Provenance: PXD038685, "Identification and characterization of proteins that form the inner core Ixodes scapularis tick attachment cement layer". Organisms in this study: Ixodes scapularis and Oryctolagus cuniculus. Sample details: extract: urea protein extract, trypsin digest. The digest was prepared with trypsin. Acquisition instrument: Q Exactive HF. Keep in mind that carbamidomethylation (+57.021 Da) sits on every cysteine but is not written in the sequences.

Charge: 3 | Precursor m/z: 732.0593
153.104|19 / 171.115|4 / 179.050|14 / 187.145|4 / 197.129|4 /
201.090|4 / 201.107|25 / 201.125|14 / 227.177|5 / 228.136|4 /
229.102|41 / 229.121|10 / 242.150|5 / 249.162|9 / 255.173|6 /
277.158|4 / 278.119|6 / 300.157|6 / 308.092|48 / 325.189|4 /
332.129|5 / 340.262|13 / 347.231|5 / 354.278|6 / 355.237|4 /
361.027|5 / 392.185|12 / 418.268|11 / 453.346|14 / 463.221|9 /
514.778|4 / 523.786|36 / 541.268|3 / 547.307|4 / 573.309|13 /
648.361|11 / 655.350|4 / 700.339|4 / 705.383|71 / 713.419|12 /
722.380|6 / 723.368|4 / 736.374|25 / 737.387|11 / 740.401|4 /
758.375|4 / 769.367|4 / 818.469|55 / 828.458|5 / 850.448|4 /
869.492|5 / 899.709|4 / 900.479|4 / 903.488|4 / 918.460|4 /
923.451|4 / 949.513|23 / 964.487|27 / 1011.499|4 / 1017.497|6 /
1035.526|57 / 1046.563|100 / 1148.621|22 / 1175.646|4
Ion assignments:
ion	m/z
y3	347.231
y4	418.268
y5	547.307
y6	648.361
y7	705.383
y8	818.469
y9	949.513
y10	1046.563
y10 2+	523.786
y17 2+	903.488
b5	573.309
b6	736.374
b8	964.487
b9	1035.526
b10	1148.621
y4-NH3 2+	201.125
y10-H2O 2+	514.778
internal IG	171.115
internal EA	201.090
internal PM-CO	201.107
internal PM	229.102
internal LD	229.121
internal LY-CO	249.162
internal LY	277.158
internal LDA	300.157
internal MEA	332.129
internal YLD	392.185
internal YLDA	463.221
First choice: KMEALYLDALPMIGTEASLK, probability 99%
Mods: none; Precursor mass error: +6.2 ppm; Matched intensity: 70%; Protein: Vitellogenin domain-containing protein (IscW_ISCW004526, B7PH02); Species: Ixodes scapularis; Residues the ladder does not order: K1-E3, A4-L5, L7-D8, S18-K20